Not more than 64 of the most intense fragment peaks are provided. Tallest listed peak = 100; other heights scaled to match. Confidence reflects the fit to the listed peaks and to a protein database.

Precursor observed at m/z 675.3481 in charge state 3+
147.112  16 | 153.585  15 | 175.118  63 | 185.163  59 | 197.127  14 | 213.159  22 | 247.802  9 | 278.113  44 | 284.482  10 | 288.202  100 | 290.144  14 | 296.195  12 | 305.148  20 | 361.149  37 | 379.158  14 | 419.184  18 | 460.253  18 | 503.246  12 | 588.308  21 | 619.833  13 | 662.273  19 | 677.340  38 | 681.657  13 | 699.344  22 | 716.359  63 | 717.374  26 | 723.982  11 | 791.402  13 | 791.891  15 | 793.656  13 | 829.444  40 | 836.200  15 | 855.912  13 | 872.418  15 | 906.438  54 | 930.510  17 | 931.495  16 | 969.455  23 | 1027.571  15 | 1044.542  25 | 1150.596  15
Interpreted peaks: y1 (175.12), y2 (290.14), y3 (419.18), y6 (662.27), y8 (872.42), y9 (969.46), y11(2+) (619.83), y12(2+) (677.34), y14(2+) (791.40), y15(2+) (855.91), y16(2+) (906.44), b2 (213.16), b3-H2O (296.20), a2 (185.16)
Possible sequences:
  LVTELDDRLPPIAGDEDR, very strong
Formula: C86H142N24O32
Monoisotopic mass: 2023.0222 Da
Matched intensity: 37%
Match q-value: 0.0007
From protein: histidine kinase (NITMOv2_0714, A0A0K2G890)
Stretches of unproven order: L1-V2, L5-D6, R8-L9, P11-I12, A13-D15

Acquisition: The sample is from Nitrospira moscoviensis. Conditions of this sample: run type: fraction series; strain: M-1; genome: NZ_CP011801.1; material: cells; medium: NOB mineral salts medium with nitrite; setting: membrane bioreactor, steady state; extract: soluble protein fraction, high pH reversed-phase fractionated; fraction: high pH fraction 3. Cleavage enzyme: trypsin. Analysis was carried out on Q Exactive.